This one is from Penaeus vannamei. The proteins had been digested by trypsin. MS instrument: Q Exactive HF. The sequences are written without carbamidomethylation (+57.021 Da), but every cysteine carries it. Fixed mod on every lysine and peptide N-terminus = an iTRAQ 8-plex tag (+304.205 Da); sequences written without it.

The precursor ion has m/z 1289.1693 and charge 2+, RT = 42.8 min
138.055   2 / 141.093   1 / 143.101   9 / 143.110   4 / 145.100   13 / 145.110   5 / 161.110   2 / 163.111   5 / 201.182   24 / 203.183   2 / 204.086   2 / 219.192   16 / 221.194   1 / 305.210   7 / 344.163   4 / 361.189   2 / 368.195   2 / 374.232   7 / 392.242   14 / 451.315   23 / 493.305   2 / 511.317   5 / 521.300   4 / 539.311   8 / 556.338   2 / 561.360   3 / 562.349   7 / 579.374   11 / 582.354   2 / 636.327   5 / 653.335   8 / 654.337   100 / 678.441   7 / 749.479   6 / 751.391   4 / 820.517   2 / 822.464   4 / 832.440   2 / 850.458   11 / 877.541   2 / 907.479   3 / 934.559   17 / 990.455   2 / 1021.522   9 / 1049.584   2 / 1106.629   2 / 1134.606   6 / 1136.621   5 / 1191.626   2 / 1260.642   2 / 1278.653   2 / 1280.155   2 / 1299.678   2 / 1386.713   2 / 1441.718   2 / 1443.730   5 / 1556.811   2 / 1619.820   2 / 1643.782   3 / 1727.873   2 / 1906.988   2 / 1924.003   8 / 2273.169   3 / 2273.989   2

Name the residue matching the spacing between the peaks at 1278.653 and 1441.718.
The separation is 163.065, consistent with tyrosine (Y) at residue mass 163.063.

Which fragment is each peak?
- 305.210: whole tag
- 392.242: b1
- 451.315: y1
- 511.317: a2
- 521.300: b2-H2O
- 539.311: b2
- 561.360: y2-H2O
- 562.349: y2-NH3
- 579.374: y2
- 636.327: b3-H2O
- 654.337: b3
- 678.441: y3
- 749.479: y4
- 751.391: b4
- 820.517: y5
- 822.464: a5
- 832.440: b5-H2O
- 850.458: b5
- 877.541: y6
- 907.479: b6
- 934.559: y7
- 1021.522: b7
- 1049.584: y8
- 1134.606: b8
- 1136.621: y9
- 1191.626: b9
- 1260.642: b10-H2O
- 1278.653: b10
- 1280.155: prec-H2O 2+
- 1299.678: y10
- 1386.713: y11
- 1441.718: b11
- 1443.730: y12
- 1556.811: y13
- 1643.782: b13
- 1727.873: y15
- 1906.988: y17-NH3
- 1924.003: y17

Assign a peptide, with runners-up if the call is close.
SFDPVGNLGSYSDGGAAVQK, probability 99%

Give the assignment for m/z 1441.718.
m/z 1441.718 is b11: the first 11 residues (SFDPVGNLGSY), charge 1+.

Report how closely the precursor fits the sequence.
The calculated m/z equals 1289.1739; accordingly, the error equals -3.6 ppm.

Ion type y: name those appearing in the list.
y1, y2, y3, y4, y5, y6, y7, y8, y9, y10, y11, y12, y13, y15 and y17.